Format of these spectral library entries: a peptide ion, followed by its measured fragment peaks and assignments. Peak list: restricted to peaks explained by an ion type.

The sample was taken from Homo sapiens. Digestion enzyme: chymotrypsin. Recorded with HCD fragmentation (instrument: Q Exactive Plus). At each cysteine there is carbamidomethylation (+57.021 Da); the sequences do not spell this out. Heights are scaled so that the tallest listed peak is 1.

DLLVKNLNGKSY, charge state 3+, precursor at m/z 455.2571
201.123 ... 1.000 [a2+]
229.118 ... 0.234 [b2+]
136.075 ... 0.175 [imm(Y)]
182.081 ... 0.138 [y1+]
462.251 ... 0.136 [y8++]
511.783 ... 0.110 [y9++]
568.333 ... 0.090 [y10++]
795.395 ... 0.081 [y7+]
269.112 ... 0.073 [y2+]
923.483 ... 0.055 [y8+]
681.354 ... 0.046 [y6+]
Match confidence: very strong, 99%

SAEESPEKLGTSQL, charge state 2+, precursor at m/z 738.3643
972.534 ... 1.000 [y9+]
159.076 ... 0.736 [b2+]
1059.567 ... 0.469 [y10+]
288.118 ... 0.433 [b3+]
131.082 ... 0.370 [a2+]
243.134 ... 0.358 [y2-NH3+]
102.055 ... 0.281 [imm(E)]
346.123 ... 0.231 [internal EES]
417.161 ... 0.228 [b4+]
328.113 ... 0.208 [internal EES-H2O]
242.150 ... 0.203 [y2-H2O+]
955.512 ... 0.161 [y9-NH3+]
101.071 ... 0.160 [imm(Q)]
504.193 ... 0.159 [b5+]
626.351 ... 0.154 [internal PEKLGT]
355.198 ... 0.148 [internal PEK]
486.768 ... 0.148 [y9++]
746.447 ... 0.137 [y7+]
330.129 ... 0.136 [internal AEE]
260.160 ... 0.135 [y2+]
971.475 ... 0.135 [b9+]
1188.605 ... 0.134 [y11+]
132.102 ... 0.105 [y1+]
1129.541 ... 0.102 [b11+]
486.182 ... 0.101 [b5-H2O+]
Match confidence: very strong, 99%

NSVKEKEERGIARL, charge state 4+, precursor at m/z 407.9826
505.626 ... 1.000 [y13+++]
600.838 ... 0.682 [y10++]
664.887 ... 0.547 [y11++]
443.593 ... 0.512 [y11+++]
476.615 ... 0.448 [y12+++]
536.317 ... 0.399 [y9++]
472.269 ... 0.302 [y8++]
102.055 ... 0.301 [imm(E)]
403.725 ... 0.153 [parent-NH3++++]
403.975 ... 0.100 [parent-NH3++++ 13C]
174.087 ... 0.098 [a2+]
343.226 ... 0.097 [y6++]
591.830 ... 0.075 [y10-H2O++]
Match confidence: very strong, 99%

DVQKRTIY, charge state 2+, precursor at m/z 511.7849
187.108 ... 1.000 [a2+]
808.466 ... 0.494 [y6+]
680.408 ... 0.375 [y5+]
215.102 ... 0.223 [b2+]
136.076 ... 0.209 [imm(Y)]
182.081 ... 0.195 [y1+]
101.071 ... 0.194 [imm(Q)]
395.731 ... 0.163 [y6-H2O++]
454.271 ... 0.159 [y7++]
396.226 ... 0.145 [y6-NH3++]
552.317 ... 0.144 [y4+]
404.737 ... 0.115 [y6++]
791.439 ... 0.103 [y6-NH3+]
503.276 ... 0.096 [parent-NH3++]
421.248 ... 0.093 [b7++]
187.144 ... 0.064 [internal TI-CO]
499.336 ... 0.051 [internal KRTI]
728.400 ... 0.045 [b6+]
215.138 ... 0.043 [internal TI]
364.708 ... 0.034 [b6++]
711.381 ... 0.032 [b6-NH3+]
790.463 ... 0.032 [y6-H2O+]
343.160 ... 0.030 [b3+]
502.781 ... 0.028 [parent-H2O++]
295.164 ... 0.028 [y2+]
Match confidence: very strong, 99%

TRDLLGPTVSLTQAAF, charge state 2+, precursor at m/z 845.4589
512.282 ... 1.000 [b10-NH3++]
599.349 ... 0.698 [b5+]
953.548 ... 0.602 [b9+]
101.071 ... 0.590 [imm(Q)]
727.402 ... 0.516 [b14++]
166.086 ... 0.459 [y1+]
1153.662 ... 0.415 [b11+]
656.371 ... 0.341 [b6+]
511.785 ... 0.332 [b10-H2O++]
1254.707 ... 0.324 [b12+]
925.547 ... 0.286 [a9+]
1040.582 ... 0.281 [b10+]
120.081 ... 0.268 [imm(F)]
627.856 ... 0.266 [b12++]
618.851 ... 0.239 [b12-H2O++]
1125.657 ... 0.238 [a11+]
301.150 ... 0.222 [internal TQA]
1022.553 ... 0.208 [b10-H2O+]
1382.763 ... 0.203 [b13+]
854.466 ... 0.202 [b8+]
237.122 ... 0.195 [y2+]
Match confidence: very strong, 99%

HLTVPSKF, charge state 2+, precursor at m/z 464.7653
110.072 ... 1.000 [imm(H)]
251.150 ... 0.997 [b2+]
120.081 ... 0.767 [imm(F)]
223.155 ... 0.683 [a2+]
166.086 ... 0.605 [y1+]
451.266 ... 0.480 [b4+]
478.267 ... 0.423 [y4+]
313.187 ... 0.299 [internal PSK]
433.257 ... 0.298 [b4-H2O+]
635.350 ... 0.270 [b6+]
352.197 ... 0.241 [b3+]
617.341 ... 0.195 [b6-H2O+]
294.181 ... 0.182 [y2+]
334.187 ... 0.158 [b3-H2O+]
678.382 ... 0.100 [y6+]
Match confidence: very strong, 99%